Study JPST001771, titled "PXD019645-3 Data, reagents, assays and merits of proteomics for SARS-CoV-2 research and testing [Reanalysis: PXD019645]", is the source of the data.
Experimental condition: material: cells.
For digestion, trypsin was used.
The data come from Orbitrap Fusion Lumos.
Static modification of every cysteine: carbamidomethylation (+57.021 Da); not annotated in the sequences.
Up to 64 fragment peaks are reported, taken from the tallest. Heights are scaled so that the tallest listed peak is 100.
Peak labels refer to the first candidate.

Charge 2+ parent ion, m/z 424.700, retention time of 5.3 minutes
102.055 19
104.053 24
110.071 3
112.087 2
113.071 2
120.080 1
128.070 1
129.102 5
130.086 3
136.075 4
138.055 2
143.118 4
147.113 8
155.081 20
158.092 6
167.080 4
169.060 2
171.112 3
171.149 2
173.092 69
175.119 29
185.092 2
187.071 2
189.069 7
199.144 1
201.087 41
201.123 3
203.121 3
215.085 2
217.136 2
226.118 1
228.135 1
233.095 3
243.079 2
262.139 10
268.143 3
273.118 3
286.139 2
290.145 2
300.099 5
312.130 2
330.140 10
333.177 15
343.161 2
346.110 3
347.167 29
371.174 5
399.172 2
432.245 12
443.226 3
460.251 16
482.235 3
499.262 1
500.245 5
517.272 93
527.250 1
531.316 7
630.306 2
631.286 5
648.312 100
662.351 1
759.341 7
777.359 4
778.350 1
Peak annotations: y_1 = 175.119, y_2 = 290.145, y_3 = 347.167, y_4 = 460.251, y_5 = 517.272, y_6 = 648.312, y_7 = 777.359, b_2 = 201.087, y_1-NH3 = 158.092, y_2-NH3 = 273.118, y_3-NH3 = 330.140, y_4-NH3 = 443.226, y_5-H2O = 499.262, y_5-NH3 = 500.245, y_6-H2O = 630.306, y_6-NH3 = 631.286, y_7-H2O = 759.341, a_2 = 173.092, int(GL-CO) = 143.118, int(GL) = 171.112, int(MG) = 189.069, int(GLG) = 228.135, int(LGD) = 286.139, int(GLGD) = 343.161, imm. E = 102.055, imm. M = 104.053, imm. R-NH3 = 112.087
Plausible peptides: {"AEMGLGDR": "firm"}
Modified residues: none
Elemental formula: C33H57N11O13S
Intensity explained: 76%
Bonds covered: 7 of 7
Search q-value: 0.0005
Precursor neutral mass: 847.385 Da